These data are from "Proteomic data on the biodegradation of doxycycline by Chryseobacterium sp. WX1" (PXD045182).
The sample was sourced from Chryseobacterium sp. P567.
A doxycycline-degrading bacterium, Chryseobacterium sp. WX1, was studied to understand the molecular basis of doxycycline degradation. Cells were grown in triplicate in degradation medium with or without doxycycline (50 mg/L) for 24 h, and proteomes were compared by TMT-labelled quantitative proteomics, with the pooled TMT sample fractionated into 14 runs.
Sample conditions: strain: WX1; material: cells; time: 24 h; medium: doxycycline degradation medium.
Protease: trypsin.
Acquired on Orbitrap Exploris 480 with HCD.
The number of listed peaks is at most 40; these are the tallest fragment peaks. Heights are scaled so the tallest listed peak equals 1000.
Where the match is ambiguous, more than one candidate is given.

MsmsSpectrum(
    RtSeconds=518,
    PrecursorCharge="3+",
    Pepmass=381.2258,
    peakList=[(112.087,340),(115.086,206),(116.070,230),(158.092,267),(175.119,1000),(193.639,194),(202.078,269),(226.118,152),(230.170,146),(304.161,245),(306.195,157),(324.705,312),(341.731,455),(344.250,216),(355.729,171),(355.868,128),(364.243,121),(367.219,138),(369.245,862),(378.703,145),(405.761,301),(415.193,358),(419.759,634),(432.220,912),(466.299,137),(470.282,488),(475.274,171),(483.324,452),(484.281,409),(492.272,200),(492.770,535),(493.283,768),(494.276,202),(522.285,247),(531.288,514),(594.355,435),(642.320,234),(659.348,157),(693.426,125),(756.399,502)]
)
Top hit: [+229.1629]-RPQVQER [99%]
Monoisotopic mass: 1140.6566 Da; Matched intensity: 58%; Neutral mass: 1140.656 Da; Stretches of unproven order: none
Peak annotations: 112.087 [immonium R-NH3], 158.092 [y1-NH3], 175.119 [y1], 193.639 [b1²⁺], 226.118 [internal PQ], 230.170 [whole tag], 304.161 [y2], 306.195 [b3²⁺], 355.729 [b4²⁺], 378.703 [y6²⁺], 415.193 [y3-NH3], 419.759 [b5²⁺], 432.220 [y3], 466.299 [b2-NH3], 475.274 [b6-H2O²⁺], 483.324 [b2], 484.281 [b6²⁺], 531.288 [y4], 594.355 [b3-NH3], 642.320 [y5-NH3], 659.348 [y5], 693.426 [b4-NH3], 756.399 [y6]